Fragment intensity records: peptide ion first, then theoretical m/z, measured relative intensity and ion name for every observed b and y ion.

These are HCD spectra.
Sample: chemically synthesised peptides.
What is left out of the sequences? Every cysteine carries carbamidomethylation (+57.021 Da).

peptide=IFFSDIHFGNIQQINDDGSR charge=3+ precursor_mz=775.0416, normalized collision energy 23
175.119: I = 4 <y1>
261.160: I = 353 <b2>
319.172: I = 48 <y3>
388.680: I = 21 <y7++>
408.228: I = 39 <b3>
434.199: I = 37 <y4>
452.710: I = 26 <y8++>
495.260: I = 14 <b4>
516.739: I = 62 <y9++>
549.226: I = 46 <y5>
573.281: I = 28 <y10++>
589.785: I = 34 <b10++>
610.287: I = 20 <b5>
646.327: I = 39 <b11++>
658.813: I = 4 <y12++>
663.269: I = 269 <y6>
710.356: I = 82 <b12++>
723.371: I = 6 <b6>
732.347: I = 20 <y13++>
774.386: I = 159 <b13++>
776.353: I = 198 <y7>
800.877: I = 38 <y14++>
830.928: I = 55 <b14++>
857.419: I = 52 <y15++>
860.430: I = 15 <b7>
904.412: I = 198 <y8>
914.932: I = 47 <y16++>
958.448: I = 199 <y17++>
1007.499: I = 7 <b8>
1031.487: I = 23 <b18++>
1031.983: I = 802 <y18++>
1032.470: I = 1000 <y9>
1105.517: I = 124 <y19++>
1145.555: I = 6 <y10>
1178.563: I = 61 <b10>
1291.647: I = 58 <b11>
1316.619: I = 15 <y12>
1419.706: I = 28 <b12>
1463.687: I = 7 <y13>

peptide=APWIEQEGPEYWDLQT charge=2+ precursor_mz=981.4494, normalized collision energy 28
120.066: I = 35 <y1>
169.097: I = 73 <b2>
248.124: I = 712 <y2>
355.176: I = 315 <b3>
361.208: I = 126 <y3>
468.261: I = 280 <b4>
597.303: I = 364 <b5>
662.314: I = 113 <y5>
725.362: I = 284 <b6>
854.404: I = 631 <b7>
911.426: I = 404 <b8>
1108.495: I = 76 <y9>
1137.521: I = 1000 <b10>
1300.584: I = 808 <b11>
1486.664: I = 183 <b12>
1601.691: I = 455 <b13>
1714.775: I = 192 <b14>

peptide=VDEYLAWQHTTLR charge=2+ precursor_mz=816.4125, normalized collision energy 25
175.119: I = 149 <y1>
215.103: I = 163 <b2>
288.203: I = 50 <y2>
344.145: I = 401 <b3>
389.251: I = 126 <y3>
471.251: I = 53 <y7++>
490.298: I = 220 <y4>
506.770: I = 124 <y8++>
507.209: I = 216 <b4>
563.312: I = 195 <y9++>
620.293: I = 148 <b5>
627.357: I = 447 <y5>
644.844: I = 257 <y10++>
691.330: I = 162 <b6>
709.365: I = 409 <y11++>
755.416: I = 522 <y6>
766.878: I = 193 <y12++>
877.409: I = 89 <b7>
941.495: I = 837 <y7>
1005.468: I = 40 <b8>
1012.532: I = 1000 <y8>
1125.616: I = 357 <y9>
1142.526: I = 50 <b9>
1243.574: I = 58 <b10>
1288.680: I = 121 <y10>
1417.722: I = 23 <y11>
1457.706: I = 37 <b12>

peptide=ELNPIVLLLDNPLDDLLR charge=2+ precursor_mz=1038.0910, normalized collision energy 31
175.119: I = 478 <y1>
288.203: I = 573 <y2>
357.177: I = 139 <b3>
401.287: I = 148 <y3>
516.314: I = 176 <y4>
567.314: I = 148 <b5>
666.382: I = 165 <b6>
779.466: I = 166 <b7>
841.478: I = 437 <y7>
955.521: I = 636 <y8>
1070.548: I = 1000 <y9>
1183.632: I = 963 <y10>
1296.716: I = 955 <y11>
1409.800: I = 906 <y12>
1508.868: I = 476 <y13>
1719.005: I = 141 <y15>

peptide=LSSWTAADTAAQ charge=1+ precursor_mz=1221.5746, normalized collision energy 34
147.076: I = 815 <y1>
201.123: I = 433 <b2>
218.114: I = 1000 <y2>
289.151: I = 243 <y3>
390.198: I = 191 <y4>
474.235: I = 155 <b4>
575.282: I = 251 <b5>
576.262: I = 212 <y6>
646.320: I = 453 <b6>
717.357: I = 309 <b7>
832.384: I = 209 <b8>

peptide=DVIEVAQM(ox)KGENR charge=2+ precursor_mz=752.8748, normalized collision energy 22
175.119: I = 101 <y1>
215.103: I = 328 <b2>
289.162: I = 773 <y2>
328.187: I = 341 <b3>
418.204: I = 60 <y3>
457.229: I = 678 <b4>
475.226: I = 803 <y4>
475.230: I = 803 <y8++>
524.764: I = 483 <y9++>
556.298: I = 532 <b5>
589.285: I = 545 <y10++>
603.321: I = 279 <y5>
627.335: I = 265 <b6>
645.827: I = 984 <y11++>
695.361: I = 368 <y12++>
750.356: I = 357 <y6>
755.393: I = 70 <b7>
878.415: I = 629 <y7>
902.429: I = 223 <b8>
949.452: I = 1000 <y8>
1030.524: I = 104 <b9>
1048.520: I = 446 <y9>
1177.563: I = 253 <y10>
1216.588: I = 441 <b11>
1290.647: I = 67 <y11>

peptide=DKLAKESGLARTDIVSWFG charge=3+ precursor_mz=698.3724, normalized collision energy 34
223.108: I = 1000 <y2>
244.129: I = 202 <b2>
357.213: I = 242 <b3>
409.187: I = 29 <y3>
428.250: I = 192 <b4>
556.345: I = 49 <b5>
585.336: I = 46 <b11++>
635.859: I = 47 <b12++>
685.388: I = 77 <b6>
693.373: I = 640 <b13++>
749.915: I = 628 <b14++>
772.420: I = 47 <b7>
799.449: I = 564 <b15++>
829.441: I = 59 <b8>
842.965: I = 823 <b16++>
868.952: I = 61 <y16++>
936.005: I = 385 <b17++>
942.525: I = 40 <b9>

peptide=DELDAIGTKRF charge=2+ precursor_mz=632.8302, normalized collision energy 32
166.086: I = 16 <y1>
245.077: I = 823 <b2>
304.679: I = 15 <y5++>
322.187: I = 55 <y2>
358.161: I = 118 <b3>
361.221: I = 43 <y6++>
396.740: I = 117 <y7++>
450.282: I = 52 <y3>
454.253: I = 124 <y8++>
473.188: I = 210 <b4>
510.795: I = 228 <y9++>
544.225: I = 172 <b5>
550.291: I = 34 <b10++>
551.330: I = 93 <y4>
575.317: I = 55 <y10++>
608.352: I = 1000 <y5>
657.309: I = 10 <b6>
721.436: I = 474 <y6>
792.473: I = 505 <y7>
907.500: I = 688 <y8>
1020.584: I = 214 <y9>

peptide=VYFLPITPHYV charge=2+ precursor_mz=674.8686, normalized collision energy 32
263.139: I = 1000 <b2>
281.150: I = 27 <y2>
410.207: I = 500 <b3>
413.727: I = 171 <y7++>
418.208: I = 207 <y3>
470.269: I = 14 <y8++>
515.261: I = 620 <y4>
523.292: I = 15 <b4>
616.309: I = 136 <y5>
620.344: I = 6 <b5>
729.393: I = 36 <y6>
826.446: I = 730 <y7>
939.530: I = 103 <y8>
1068.588: I = 5 <b9>
1086.598: I = 100 <y9>
1249.662: I = 12 <y10>

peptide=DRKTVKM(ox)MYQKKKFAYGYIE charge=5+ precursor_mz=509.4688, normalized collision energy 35
148.060: I = 1000 <y1>
261.145: I = 50 <y2>
272.135: I = 17 <b2>
300.677: I = 7 <b5++>
364.724: I = 71 <b6++>
400.230: I = 17 <b3>
438.242: I = 28 <b7++>
501.278: I = 35 <b4>
503.762: I = 28 <b8++>
513.273: I = 8 <y12+++>
561.313: I = 27 <b13+++>
585.294: I = 31 <b9++>
600.346: I = 32 <b5>
610.336: I = 13 <b14+++>
634.015: I = 26 <b15+++>
649.323: I = 18 <b10++>
688.369: I = 54 <b16+++>
707.376: I = 111 <b17+++>
713.371: I = 15 <b11++>
715.369: I = 12 <y17+++>
761.731: I = 94 <b18+++>